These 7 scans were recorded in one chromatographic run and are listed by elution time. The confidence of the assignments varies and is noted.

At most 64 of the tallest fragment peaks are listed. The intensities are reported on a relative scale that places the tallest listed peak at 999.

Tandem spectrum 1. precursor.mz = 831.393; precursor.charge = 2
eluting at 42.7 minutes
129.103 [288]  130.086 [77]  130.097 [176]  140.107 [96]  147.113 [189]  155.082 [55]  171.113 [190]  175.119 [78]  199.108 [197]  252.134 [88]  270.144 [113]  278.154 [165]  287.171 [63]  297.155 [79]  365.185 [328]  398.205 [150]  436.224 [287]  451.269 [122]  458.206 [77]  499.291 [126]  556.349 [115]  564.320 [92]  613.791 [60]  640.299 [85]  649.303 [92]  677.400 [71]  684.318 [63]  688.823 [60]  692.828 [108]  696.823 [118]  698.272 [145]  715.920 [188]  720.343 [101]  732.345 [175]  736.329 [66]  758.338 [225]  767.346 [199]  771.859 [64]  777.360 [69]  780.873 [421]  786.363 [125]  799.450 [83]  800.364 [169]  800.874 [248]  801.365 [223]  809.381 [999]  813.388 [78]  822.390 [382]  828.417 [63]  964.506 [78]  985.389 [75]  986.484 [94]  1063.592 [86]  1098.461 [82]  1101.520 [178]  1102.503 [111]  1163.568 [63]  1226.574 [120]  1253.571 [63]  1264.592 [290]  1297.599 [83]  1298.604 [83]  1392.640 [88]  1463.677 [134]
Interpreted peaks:
147.113  y1
278.154  y2
365.185  y3
436.224  y4
564.320  y5
677.400  y6
828.417  y7
986.484  y9
1101.520  y10
1264.592  y11
1392.640  y12
696.823  y12^2
1463.677  y13
732.345  y13^2
780.873  y14^2
199.108  b2
270.144  b3
398.205  b4
985.389  b9
1098.461  b10
1226.574  b11
613.791  b11^2
1297.599  b12
649.303  b12^2
692.828  b13^2
758.338  b14^2
129.103  y1-18
130.086  y1-17
771.859  y14-18^2
252.134  b3-18
640.299  b12-18^2
684.318  b13-17^2
171.113  a2
822.390  prec-18^2
287.171  internal KAS
297.155  internal PAQ
1298.604  b12+i
Candidate peptides:
* TPAQYDASELKASMK plus a sodium ion in place of a proton (+21.982 Da), site not determined (prob. 90%)

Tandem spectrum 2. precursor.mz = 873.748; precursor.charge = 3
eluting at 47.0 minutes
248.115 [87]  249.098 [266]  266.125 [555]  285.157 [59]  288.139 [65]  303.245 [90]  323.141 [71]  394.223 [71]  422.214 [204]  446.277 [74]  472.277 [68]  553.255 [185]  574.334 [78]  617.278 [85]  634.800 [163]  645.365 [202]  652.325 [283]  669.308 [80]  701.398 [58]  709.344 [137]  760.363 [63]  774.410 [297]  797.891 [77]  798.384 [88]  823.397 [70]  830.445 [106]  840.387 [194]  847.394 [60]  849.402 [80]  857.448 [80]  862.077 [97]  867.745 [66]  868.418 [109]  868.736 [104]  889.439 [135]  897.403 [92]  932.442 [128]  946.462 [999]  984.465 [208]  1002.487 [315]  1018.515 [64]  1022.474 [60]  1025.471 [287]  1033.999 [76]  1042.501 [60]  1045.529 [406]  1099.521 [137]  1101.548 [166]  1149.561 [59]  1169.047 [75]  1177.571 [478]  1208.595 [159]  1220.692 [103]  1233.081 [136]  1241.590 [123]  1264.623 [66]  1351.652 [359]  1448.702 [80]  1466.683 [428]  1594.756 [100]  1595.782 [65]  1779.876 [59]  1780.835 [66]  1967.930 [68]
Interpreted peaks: none
Candidate peptides: no reliable match

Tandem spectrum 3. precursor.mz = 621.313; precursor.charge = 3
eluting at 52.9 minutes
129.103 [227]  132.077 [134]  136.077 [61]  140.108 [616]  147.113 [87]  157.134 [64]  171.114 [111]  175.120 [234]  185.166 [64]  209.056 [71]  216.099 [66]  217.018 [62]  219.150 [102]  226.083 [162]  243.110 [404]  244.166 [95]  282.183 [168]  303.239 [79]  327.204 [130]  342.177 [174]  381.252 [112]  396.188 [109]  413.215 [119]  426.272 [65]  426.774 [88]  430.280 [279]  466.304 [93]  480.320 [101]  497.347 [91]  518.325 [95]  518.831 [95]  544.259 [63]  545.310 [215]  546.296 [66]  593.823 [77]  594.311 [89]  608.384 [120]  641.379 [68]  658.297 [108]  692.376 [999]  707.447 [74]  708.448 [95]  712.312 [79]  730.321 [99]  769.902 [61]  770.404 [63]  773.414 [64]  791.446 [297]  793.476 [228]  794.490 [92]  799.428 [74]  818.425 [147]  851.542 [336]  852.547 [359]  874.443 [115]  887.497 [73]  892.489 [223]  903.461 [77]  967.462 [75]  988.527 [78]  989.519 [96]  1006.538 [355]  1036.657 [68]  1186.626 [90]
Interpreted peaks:
175.120  y1
430.280  y3
545.310  y4
692.376  y5
791.446  y6
892.489  y7
1006.538  y8
874.443  y15^2
243.110  b2
342.177  b3
413.215  b4
544.259  b5
658.297  b6
988.527  y8-18
989.519  y8-17
1186.626  y10-18
593.823  y10-18^2
594.311  y10-17^2
226.083  b2-17
396.188  b4-17
171.114  internal VA
216.099  internal TN
Candidate peptides:
* NQVAMNPTNTVFDAK[Propionyl]R (prob. 90%)
Modifications: propionylation on K15
Formula: C79H128N24O26S
Bond coverage: 13 of 15
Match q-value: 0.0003

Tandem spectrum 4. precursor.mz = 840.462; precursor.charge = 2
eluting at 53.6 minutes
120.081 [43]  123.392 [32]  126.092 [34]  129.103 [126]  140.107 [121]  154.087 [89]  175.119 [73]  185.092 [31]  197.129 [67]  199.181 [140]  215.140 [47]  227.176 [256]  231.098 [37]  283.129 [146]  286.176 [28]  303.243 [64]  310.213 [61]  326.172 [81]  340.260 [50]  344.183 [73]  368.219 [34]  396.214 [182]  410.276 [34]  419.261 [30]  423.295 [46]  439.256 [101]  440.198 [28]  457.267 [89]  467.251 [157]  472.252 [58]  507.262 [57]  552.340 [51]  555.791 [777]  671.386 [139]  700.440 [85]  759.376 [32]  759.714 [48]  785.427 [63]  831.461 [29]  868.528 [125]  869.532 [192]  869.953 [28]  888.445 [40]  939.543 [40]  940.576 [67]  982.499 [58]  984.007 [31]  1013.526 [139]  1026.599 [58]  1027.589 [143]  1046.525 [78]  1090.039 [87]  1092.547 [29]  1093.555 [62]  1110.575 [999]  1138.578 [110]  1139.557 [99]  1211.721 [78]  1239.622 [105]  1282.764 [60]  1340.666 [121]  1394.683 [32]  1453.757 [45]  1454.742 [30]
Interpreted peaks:
175.119  y1
671.386  y5
785.427  y6
1013.526  y8
507.262  y8^2
1110.575  y9
555.791  y9^2
1239.622  y10
1340.666  y11
1453.757  y12
227.176  b2
340.260  b3
1093.555  y9-17
423.295  b4-18
552.340  b5-18
199.181  a2
831.461  prec-18^2
197.129  internal LT-18
215.140  internal LT
231.098  internal TE
286.176  internal TK[Propionyl]
326.172  internal LTE-18
344.183  internal LTE
440.198  internal PPMN
457.267  internal LLTE
Candidate peptides:
* ILLTEPPMNPTK[Propionyl]NR (prob. 90%)
Modifications: propionylation on K12
Formula: C74H126N20O22S
Bond coverage: 8 of 13
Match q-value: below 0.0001

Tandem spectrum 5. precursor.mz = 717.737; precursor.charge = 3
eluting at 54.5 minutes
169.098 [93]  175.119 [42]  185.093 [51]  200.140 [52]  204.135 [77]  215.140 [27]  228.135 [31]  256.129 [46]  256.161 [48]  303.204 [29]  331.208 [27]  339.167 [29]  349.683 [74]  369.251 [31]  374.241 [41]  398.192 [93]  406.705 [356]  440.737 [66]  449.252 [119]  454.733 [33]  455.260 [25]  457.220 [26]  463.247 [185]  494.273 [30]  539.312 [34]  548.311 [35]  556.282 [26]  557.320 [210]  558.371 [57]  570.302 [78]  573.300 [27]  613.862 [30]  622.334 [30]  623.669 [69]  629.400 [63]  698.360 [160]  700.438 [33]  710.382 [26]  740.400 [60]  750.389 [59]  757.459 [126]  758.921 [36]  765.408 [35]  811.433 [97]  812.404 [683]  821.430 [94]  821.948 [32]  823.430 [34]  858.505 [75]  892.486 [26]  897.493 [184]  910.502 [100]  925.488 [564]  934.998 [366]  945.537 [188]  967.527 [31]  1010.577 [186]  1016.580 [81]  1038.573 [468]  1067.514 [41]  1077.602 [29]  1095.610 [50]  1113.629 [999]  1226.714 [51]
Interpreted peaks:
204.135  y2
303.204  y3
374.241  y4
629.400  y6
700.438  y7
757.459  y8
858.505  y9
945.537  y10
1016.580  y11
1113.629  y12
557.320  y12^2
1226.714  y13
613.862  y13^2
457.220  b5
570.302  b6
698.360  b7
349.683  b7^2
812.404  b8
406.705  b8^2
925.488  b9
463.247  b9^2
1038.573  b10
1095.610  y12-18
548.311  y12-18^2
398.192  b8-17^2
454.733  b9-17^2
897.493  a9
1010.577  a10
169.098  internal PA
200.140  internal NI-28
228.135  internal NI
256.129  internal PAS
Candidate peptides:
* DGRGALQNIIPASTGAAK[Propionyl]AVGK (prob. 90%)
Modifications: propionylation on K18
Formula: C92H159N29O30
Bond coverage: 15 of 21
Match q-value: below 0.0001

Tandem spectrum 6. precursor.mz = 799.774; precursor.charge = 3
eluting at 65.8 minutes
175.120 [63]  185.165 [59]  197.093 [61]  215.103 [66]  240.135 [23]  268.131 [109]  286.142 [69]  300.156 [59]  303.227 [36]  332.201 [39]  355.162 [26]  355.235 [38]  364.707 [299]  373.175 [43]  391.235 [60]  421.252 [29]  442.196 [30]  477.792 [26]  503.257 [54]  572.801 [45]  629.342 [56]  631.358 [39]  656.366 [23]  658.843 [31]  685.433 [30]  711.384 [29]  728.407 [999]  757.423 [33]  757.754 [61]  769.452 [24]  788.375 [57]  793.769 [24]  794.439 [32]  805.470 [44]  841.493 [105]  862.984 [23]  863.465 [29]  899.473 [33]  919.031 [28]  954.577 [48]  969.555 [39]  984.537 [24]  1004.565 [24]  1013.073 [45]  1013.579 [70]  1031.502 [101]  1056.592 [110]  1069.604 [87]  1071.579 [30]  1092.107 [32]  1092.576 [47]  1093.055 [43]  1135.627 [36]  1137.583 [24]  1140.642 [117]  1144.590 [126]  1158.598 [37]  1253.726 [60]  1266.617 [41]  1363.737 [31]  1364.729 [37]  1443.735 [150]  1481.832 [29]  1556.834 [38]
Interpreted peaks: none
Candidate peptides: not identified

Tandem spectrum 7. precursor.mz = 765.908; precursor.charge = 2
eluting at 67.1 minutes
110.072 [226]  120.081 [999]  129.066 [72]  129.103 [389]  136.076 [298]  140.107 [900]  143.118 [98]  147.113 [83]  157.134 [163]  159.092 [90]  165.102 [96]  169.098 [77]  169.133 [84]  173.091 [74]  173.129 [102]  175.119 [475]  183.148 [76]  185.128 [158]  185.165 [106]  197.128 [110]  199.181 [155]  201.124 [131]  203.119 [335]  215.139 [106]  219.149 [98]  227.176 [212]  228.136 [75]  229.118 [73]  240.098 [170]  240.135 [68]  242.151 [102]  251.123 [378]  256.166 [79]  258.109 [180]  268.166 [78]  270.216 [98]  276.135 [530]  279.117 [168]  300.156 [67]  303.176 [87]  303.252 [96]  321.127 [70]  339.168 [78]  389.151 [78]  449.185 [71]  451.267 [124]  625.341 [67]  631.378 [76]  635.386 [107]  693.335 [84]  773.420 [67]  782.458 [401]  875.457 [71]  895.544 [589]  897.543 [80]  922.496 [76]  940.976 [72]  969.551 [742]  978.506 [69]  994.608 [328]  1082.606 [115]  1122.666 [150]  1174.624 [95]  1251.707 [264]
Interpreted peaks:
175.119  y1
451.267  y3
635.386  y4
782.458  y5
895.544  y6
994.608  y7
1122.666  y8
1251.707  y9
279.117  b2
251.123  a2
389.151  internal MEQ
120.081  immonium F
136.076  immonium Y
Candidate peptides:
* FMEQVIFK[Propionyl]YLR at M+1 (prob. 90%)
Modifications: propionylation on K8
Formula: C74H112N16O17S
Bond coverage: 8 of 10
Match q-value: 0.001

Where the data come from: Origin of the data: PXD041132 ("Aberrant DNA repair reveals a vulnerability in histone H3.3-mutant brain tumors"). Taxonomy: Homo sapiens. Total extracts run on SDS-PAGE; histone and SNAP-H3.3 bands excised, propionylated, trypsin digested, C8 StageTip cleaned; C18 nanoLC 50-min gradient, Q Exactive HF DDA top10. Sample conditions: strain: U2OS; material: cells (histone gel bands from total extract). Proteolysis: trypsin. Recorded with HCD fragmentation (instrument: Q Exactive HF).